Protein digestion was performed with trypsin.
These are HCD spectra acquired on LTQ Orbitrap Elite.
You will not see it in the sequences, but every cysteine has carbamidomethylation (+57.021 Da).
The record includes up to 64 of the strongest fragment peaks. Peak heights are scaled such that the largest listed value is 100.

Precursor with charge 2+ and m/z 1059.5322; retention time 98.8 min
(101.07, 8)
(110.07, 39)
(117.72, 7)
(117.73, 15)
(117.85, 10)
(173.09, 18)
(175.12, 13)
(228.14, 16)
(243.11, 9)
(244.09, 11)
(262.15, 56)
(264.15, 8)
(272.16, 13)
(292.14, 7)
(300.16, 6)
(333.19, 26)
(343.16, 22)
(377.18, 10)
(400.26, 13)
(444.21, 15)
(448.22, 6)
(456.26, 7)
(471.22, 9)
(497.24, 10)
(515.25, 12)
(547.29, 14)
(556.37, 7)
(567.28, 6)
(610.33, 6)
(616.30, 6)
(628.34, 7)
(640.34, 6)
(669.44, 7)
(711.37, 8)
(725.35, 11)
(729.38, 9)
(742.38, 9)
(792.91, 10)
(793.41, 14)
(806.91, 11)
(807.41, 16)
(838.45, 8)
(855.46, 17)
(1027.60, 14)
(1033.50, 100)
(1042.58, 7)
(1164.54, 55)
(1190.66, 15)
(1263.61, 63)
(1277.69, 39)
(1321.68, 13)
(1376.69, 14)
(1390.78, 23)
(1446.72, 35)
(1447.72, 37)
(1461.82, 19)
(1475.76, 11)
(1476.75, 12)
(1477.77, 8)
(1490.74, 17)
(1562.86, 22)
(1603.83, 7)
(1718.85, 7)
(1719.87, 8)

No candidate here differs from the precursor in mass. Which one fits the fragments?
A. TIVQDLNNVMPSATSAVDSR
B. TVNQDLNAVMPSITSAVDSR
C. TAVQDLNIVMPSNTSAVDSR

TAVQDLNIVMPSNTSAVDSR, choice C. Compare the matched b and y ions: 4 for A, 5 for B and 17 for C.

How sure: 0.99
Labelled peaks: 101.07 (imm Q) | 173.09 (b2) | 175.12 (y1) | 228.14 (internal VQ) | 244.09 (internal QD) | 262.15 (y2) | 272.16 (b3) | 343.16 (internal VQD) | 377.18 (y3) | 471.22 (internal QDLN) | 497.24 (b5-H2O) | 515.25 (b5) | 547.29 (y5) | 610.33 (b6-H2O) | 628.34 (b6) | 725.35 (b7-NH3) | 742.38 (b7) | 793.41 (y15-H2O++) | 855.46 (b8) | 1033.50 (y10) | 1164.54 (y11) | 1263.61 (y12) | 1376.69 (y13) | 1490.74 (y14) | 1603.83 (y15) | 1718.85 (y16)